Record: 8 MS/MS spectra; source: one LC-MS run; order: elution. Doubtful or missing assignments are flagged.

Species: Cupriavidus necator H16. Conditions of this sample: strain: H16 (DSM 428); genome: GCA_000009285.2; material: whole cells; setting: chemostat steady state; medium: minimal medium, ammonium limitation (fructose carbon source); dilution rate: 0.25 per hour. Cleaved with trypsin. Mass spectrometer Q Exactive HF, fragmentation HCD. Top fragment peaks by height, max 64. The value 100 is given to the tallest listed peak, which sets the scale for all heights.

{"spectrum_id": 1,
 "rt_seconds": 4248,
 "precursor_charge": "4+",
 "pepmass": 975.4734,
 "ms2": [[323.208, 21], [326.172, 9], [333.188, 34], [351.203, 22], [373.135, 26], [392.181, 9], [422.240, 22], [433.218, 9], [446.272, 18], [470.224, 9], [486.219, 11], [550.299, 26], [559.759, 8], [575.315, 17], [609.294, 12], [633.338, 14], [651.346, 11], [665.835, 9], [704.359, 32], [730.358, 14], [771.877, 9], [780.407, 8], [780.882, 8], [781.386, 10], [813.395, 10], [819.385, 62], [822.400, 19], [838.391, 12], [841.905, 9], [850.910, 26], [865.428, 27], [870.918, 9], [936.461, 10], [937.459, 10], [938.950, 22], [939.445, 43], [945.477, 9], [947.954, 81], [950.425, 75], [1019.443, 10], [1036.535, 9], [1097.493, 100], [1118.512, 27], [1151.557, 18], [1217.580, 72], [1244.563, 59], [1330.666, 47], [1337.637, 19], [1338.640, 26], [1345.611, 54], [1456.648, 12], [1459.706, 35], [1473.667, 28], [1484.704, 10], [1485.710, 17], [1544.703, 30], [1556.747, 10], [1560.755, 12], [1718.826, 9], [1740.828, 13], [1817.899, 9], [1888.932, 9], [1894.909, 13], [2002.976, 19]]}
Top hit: DAGEIDFDRVVIETTGVANPGPVAQTFFMDEEIASR at M+2
Certainty: 0.99
Modified residues: none | Cleavages seen: 24 of 35
Peak labels: 1097.49: y9; 947.95: y17++; 950.43: y8; 1217.58: b11; 819.39: y7; 1244.56: y10; 1345.61: y11; 1330.67: b12; 939.45: y17-NH3++; 1459.71: b13; 333.19: y3; 704.36: y6; 1544.70: y13; 1473.67: y12; 1118.51: b10; 850.91: b16-H2O++; 550.30: internal PGPVAQ; 373.14: b4; 422.24: internal PGPVA; 938.95: y17-H2O++; 351.20: internal PGPV; 2002.98: b19; 446.27: y4; 575.32: y5; 730.36: b13++; 1740.83: y15; 1894.91: y17; 609.29: b11++; 1560.76: b14; 1456.65: y12-NH3; 486.22: b5; 936.46: b18-NH3++; 781.39: b14++ 13C; 1019.44: b9; 1888.93: b18; 1817.90: b17; 870.92: y15++; 1718.83: b16; 665.84: b12++; 771.88: b14-H2O++; 559.76: b10++; 780.88: b14++

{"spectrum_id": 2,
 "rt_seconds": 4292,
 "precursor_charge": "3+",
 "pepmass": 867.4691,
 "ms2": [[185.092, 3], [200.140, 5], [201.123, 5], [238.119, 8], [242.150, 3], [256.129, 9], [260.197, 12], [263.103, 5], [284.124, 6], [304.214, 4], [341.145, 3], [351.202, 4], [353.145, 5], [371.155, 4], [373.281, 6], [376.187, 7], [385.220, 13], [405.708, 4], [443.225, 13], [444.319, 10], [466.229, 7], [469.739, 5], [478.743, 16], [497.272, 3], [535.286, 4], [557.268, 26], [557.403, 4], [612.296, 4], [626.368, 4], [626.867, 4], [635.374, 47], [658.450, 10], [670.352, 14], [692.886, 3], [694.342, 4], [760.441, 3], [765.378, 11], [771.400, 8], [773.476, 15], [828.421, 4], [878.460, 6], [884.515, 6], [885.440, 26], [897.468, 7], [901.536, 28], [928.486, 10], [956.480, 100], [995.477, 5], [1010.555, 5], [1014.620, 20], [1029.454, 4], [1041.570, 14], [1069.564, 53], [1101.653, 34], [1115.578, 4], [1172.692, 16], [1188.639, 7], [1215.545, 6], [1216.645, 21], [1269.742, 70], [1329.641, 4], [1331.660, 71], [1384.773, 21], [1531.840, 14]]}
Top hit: RIDGN(deam)LTGGAIFDPASLQDTLALLK
Certainty: 0.98
Modified residues: deamidation on N5 | Error: -0.1 ppm | Cleavages seen: 20 of 24
Peak labels: 956.48: b10; 1331.66: b13; 1269.74: y12; 1069.56: b11; 635.37: y12++; 1101.65: y10; 901.54: y8; 557.27: b5; 885.44: b9; 1384.77: y13; 1014.62: y9; 478.74: b10++; 1172.69: y11; 773.48: y7; 1531.84: y14; 670.35: b6; 1041.57: a11; 443.23: b9++; 385.22: b3; 260.20: y2; 444.32: y4; 658.45: y6; 928.49: a10; 256.13: internal PAS; 238.12: internal PAS-H2O; 771.40: b7; 376.19: internal IFD; 284.12: internal DPA; 884.52: y8-NH3; 373.28: y3; 201.12: internal SL; 469.74: b10-H2O++; 263.10: internal FD; 612.30: internal PASLQD; 405.71: b8-H2O++; 626.87: y12-NH3++; 535.29: b11++; 626.37: y12-H2O++; 828.42: b8; 557.40: y5; 371.16: internal DPAS; 242.15: internal LQ; 497.27: internal PASLQ; 692.89: y13++

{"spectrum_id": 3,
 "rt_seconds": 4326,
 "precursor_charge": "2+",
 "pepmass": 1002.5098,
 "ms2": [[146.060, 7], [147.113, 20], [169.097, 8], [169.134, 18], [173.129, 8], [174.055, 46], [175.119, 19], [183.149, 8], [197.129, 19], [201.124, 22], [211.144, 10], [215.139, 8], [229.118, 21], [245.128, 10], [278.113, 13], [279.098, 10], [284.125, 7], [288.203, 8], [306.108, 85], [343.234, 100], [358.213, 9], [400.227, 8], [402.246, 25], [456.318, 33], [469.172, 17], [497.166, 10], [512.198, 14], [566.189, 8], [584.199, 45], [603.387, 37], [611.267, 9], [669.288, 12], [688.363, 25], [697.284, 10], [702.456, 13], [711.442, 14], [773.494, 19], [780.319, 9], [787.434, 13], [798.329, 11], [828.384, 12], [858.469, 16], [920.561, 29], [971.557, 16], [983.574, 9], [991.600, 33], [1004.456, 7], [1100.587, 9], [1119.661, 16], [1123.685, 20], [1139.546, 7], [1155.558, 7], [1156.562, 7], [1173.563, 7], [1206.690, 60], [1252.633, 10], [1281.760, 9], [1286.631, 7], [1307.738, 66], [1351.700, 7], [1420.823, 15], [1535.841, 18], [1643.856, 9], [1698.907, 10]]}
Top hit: SW(diox)YDLTSQAFAVFLPVK
Certainty: 0.90
Modified residues: dioxidation on W2 | Error: +0.5 ppm | Cleavages seen: 14 of 16
Peak labels: 343.23: y3; 306.11: b2; 1307.74: y12; 1206.69: y11; 584.20: b4; 603.39: y5; 991.60: y9; 456.32: y4; 920.56: y8; 201.12: internal DL-CO; 229.12: internal DL; 147.11: y1; 773.49: y7; 197.13: internal PV; 1535.84: y14; 169.13: internal PV-CO; 469.17: b3; 1119.66: y10; 1420.82: y13; 278.11: a2; 702.46: y6; 669.29: a5; 798.33: b6; 211.14: internal LP; 697.28: b5; 1698.91: y15; 279.10: internal YD; 497.17: internal W(diox)YD; 780.32: b6-H2O; 358.21: internal FLP; 566.19: b4-H2O; 183.15: internal LP-CO; 215.14: internal LT

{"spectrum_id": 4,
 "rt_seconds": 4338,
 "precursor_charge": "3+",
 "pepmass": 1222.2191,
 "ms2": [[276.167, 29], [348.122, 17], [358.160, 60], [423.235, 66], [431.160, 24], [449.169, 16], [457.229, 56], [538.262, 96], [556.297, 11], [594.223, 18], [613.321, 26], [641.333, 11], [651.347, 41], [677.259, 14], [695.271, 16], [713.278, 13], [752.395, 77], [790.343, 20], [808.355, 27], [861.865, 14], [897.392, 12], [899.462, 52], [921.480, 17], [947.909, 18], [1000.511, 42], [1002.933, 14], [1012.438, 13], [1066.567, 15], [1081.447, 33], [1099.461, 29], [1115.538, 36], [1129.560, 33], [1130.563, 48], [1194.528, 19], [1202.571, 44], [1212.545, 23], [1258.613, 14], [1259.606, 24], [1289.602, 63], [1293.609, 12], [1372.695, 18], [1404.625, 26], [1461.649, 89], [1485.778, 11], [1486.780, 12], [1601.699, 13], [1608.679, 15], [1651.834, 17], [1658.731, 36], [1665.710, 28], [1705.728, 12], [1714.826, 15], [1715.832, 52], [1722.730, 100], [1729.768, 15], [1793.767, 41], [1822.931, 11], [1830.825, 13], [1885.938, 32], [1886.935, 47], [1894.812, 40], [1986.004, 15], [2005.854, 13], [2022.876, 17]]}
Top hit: SEMTYTLSDAIVESIQTAGGM(ox)GDSSDTFTLDFTR at M+2
Certainty: 0.99
Modified residues: oxidation on M21 | Cleavages seen: 23 of 33
Peak labels: 1722.73: y16; 538.26: y4; 1461.65: y13; 752.40: y6; 423.24: y3; 1289.60: y11; 899.46: y7; 1202.57: y10; 1000.51: y8; 1793.77: y17; 651.35: y5; 1894.81: y18; 1658.73: y16-CH4SO; 1115.54: y9; 1081.45: b10-H2O; 1099.46: b10; 276.17: y2; 1665.71: y15; 808.36: b7-H2O; 1404.63: y12; 431.16: b4-H2O; 1212.55: b11; 1194.53: b11-H2O; 594.22: b5-H2O; 947.91: y18++; 348.12: b3; 2022.88: y19; 695.27: b6-H2O; 449.17: b4; 1729.77: y17-CH4SO; 1608.68: y14; 1002.93: y19-H2O++; 861.87: y16++; 1830.83: y18-CH4SO; 2005.85: y19-NH3; 713.28: b6; 1601.70: y15-CH4SO; 897.39: y17++; 1293.61: b12-H2O

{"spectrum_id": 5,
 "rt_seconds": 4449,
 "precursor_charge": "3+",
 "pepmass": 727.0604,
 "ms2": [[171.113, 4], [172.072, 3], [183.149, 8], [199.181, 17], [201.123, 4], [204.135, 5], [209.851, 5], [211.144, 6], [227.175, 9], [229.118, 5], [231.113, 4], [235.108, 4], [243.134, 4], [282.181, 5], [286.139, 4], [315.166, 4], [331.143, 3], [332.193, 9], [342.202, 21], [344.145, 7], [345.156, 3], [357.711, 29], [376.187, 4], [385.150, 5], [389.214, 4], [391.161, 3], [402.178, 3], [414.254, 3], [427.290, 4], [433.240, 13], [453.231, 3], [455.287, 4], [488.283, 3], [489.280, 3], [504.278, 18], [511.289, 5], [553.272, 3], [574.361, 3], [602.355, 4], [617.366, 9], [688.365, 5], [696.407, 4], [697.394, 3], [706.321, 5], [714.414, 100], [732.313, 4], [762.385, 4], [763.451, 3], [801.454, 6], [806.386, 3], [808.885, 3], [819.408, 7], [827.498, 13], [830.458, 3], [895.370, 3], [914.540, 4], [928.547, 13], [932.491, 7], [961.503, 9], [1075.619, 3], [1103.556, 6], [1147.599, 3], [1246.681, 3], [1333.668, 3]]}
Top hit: LLDLFC(cam)GIGNFTLPLATQGK at M+1
Certainty: 0.99
Modified residues: carbamidomethylation on C6 | Cleavages seen: 16 of 19
Peak labels: 714.41: y7; 357.71: y7++; 342.20: b3; 504.28: y5; 199.18: a2; 827.50: y8; 928.55: y9; 433.24: y4; 227.18: b2; 617.37: y6; 332.19: y3; 183.15: internal LP-CO; 932.49: b8; 819.41: b7; 211.14: internal LP; 1103.56: b10; 204.14: y2; 229.12: internal LD; 282.18: internal PLA; 511.29: internal PLATQ; 696.41: y7-H2O; 376.19: internal DLF; 171.11: internal GI; 201.12: internal LD-CO; 455.29: b4; 602.36: b5; 427.29: a4; 315.17: y3-NH3; 762.39: b6; 331.14: internal C(cam)GI; 1333.67: b12-H2O; 697.39: y7-NH3; 414.25: y8++; 172.07: internal GN; 1246.68: y12; 574.36: a5; 1075.62: y10

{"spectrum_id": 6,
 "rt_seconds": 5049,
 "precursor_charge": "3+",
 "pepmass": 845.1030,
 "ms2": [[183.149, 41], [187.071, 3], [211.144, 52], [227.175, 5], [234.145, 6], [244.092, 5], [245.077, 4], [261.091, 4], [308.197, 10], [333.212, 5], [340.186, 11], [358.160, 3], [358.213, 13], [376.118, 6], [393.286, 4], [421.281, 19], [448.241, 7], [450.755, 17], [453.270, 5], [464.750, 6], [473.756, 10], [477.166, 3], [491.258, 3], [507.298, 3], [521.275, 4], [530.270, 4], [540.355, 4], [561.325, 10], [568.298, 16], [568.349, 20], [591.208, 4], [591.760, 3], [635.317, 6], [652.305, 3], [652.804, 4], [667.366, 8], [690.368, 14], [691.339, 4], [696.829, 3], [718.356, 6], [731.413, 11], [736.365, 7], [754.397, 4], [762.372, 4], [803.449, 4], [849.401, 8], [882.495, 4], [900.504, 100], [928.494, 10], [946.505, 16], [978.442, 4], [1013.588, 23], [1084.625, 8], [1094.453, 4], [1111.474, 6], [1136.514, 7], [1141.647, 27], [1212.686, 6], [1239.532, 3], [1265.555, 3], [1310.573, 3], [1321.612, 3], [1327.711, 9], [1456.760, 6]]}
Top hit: (+26)-IAPIFYNTMEDAGALPIELDVSK
Certainty: 0.90
Modified residues: an acetaldehyde adduct on the N-terminus | Error: +2.0 ppm | Cleavages seen: 19 of 22
Peak labels: 900.50: y8; 211.14: b2; 183.15: a2; 1141.65: y11; 1013.59: y9; 568.35: b5; 421.28: b4; 450.76: y8++; 946.51: b8; 568.30: internal PIELD; 690.37: y6; 358.21: internal PIF; 340.19: internal PIE; 731.41: b6; 928.49: b8-H2O; 308.20: b3; 561.33: y5; 1327.71: y13; 667.37: internal PIELDV; 1084.63: y10; 448.24: y4; 736.37: internal PIFYNT; 376.12: internal MED; 1212.69: y12; 234.15: y2; 635.32: internal PIFYN; 1456.76: y14; 244.09: internal DAG; 333.21: y3; 453.27: internal LPIE; 393.29: a4; 803.45: y7; 540.36: a5; 521.28: internal PIFY; 261.09: internal ME; 882.50: y8-H2O; 245.08: internal ED; 507.30: y9++; 477.17: internal TMED; 358.16: internal ELD; 187.07: internal DA; 1321.61: b11

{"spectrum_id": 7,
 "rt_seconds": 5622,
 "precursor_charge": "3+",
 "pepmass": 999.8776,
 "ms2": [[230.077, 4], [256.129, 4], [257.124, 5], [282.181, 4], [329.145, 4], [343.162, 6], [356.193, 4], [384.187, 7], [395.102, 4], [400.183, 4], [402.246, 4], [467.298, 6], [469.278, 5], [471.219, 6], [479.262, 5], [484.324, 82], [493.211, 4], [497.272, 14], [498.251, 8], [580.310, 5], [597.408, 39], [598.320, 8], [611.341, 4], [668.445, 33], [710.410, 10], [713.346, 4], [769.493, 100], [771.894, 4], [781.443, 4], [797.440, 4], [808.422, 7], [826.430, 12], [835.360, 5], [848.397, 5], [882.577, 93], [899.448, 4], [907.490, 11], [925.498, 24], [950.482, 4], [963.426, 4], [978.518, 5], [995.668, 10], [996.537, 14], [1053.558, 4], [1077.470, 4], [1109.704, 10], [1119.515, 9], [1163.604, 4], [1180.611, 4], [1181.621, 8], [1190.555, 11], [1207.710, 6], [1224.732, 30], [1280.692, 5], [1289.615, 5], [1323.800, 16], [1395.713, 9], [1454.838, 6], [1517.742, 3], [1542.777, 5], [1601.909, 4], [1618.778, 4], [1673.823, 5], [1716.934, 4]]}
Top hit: GASPALTDLVAGQVDFMVDNLITALPLVR at M+1
Certainty: 0.99
Modified residues: none | Cleavages seen: 21 of 28
Peak labels: 769.49: y7; 882.58: y8; 484.32: y4; 597.41: y5; 668.45: y6; 1224.73: y11; 925.50: b10; 1323.80: y12; 497.27: b6; 996.54: b11; 826.43: b9; 907.49: b10-H2O; 995.67: y9; 1109.70: y10; 1395.71: b15; 1181.62: b13; 598.32: b7; 384.19: b5; 808.42: b9-H2O; 1207.71: y11-NH3; 1454.84: y13; 343.16: internal QVD; 467.30: y4-NH3; 1542.78: b16; 580.31: b7-H2O; 257.12: internal AGQ; 479.26: b6-H2O; 1673.82: b17; 469.28: a6; 1280.69: b14; 978.52: b11-H2O; 611.34: internal PALTDL; 329.15: internal VDN; 230.08: internal DN; 713.35: b8; 1716.93: y15; 493.21: internal VDFM; 356.19: a5; 256.13: internal ASP; 1053.56: b12; 1163.60: b13-H2O; 1601.91: y14; 282.18: internal PAL; 400.18: internal GQVD

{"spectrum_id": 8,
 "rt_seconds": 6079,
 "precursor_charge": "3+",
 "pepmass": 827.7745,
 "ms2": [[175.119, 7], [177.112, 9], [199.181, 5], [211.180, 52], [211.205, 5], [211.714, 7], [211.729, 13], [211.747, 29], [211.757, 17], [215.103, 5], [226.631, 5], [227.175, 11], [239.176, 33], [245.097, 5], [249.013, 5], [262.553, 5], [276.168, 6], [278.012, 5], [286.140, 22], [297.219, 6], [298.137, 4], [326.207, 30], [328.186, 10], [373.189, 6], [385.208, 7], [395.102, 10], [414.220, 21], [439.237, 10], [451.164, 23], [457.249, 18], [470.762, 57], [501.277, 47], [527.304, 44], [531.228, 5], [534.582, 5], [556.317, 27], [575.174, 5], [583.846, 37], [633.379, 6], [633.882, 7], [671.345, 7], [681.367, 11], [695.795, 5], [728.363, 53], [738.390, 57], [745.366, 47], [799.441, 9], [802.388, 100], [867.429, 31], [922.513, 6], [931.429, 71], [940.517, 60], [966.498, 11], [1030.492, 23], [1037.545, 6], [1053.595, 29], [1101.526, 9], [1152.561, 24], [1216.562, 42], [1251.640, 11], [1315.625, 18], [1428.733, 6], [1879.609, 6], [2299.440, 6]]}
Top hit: (+26)-VLSMVDGVLLLVDAVEGPM(ox)PQTR
Certainty: 0.55
Alternative assignments: anything else, 0.45
Peak labels: 802.39: y7; 931.43: y8; 940.52: b9; 738.39: y7-CH4SO; 728.36: b7; 211.18: a2; 745.37: y6; 501.28: y4; 1216.56: y11; 239.18: b2; 867.43: y8-CH4SO; 326.21: b3; 1053.60: b10; 556.32: b5; 1152.56: y11-CH4SO; 1030.49: y9; 286.14: internal VDA; 1315.63: y12; 457.25: b4; 966.50: y9-CH4SO; 1251.64: y12-CH4SO; 227.18: internal LL; 681.37: y6-CH4SO; 328.19: internal LVD; 439.24: b4-H2O; 1101.53: y10; 175.12: y1; 671.35: b6; 385.21: internal DGVL; 1428.73: y13; 276.17: y2; 922.51: b9-H2O; 373.19: y6++; 245.10: internal PM(ox); 199.18: internal LL-CO; 215.10: internal VD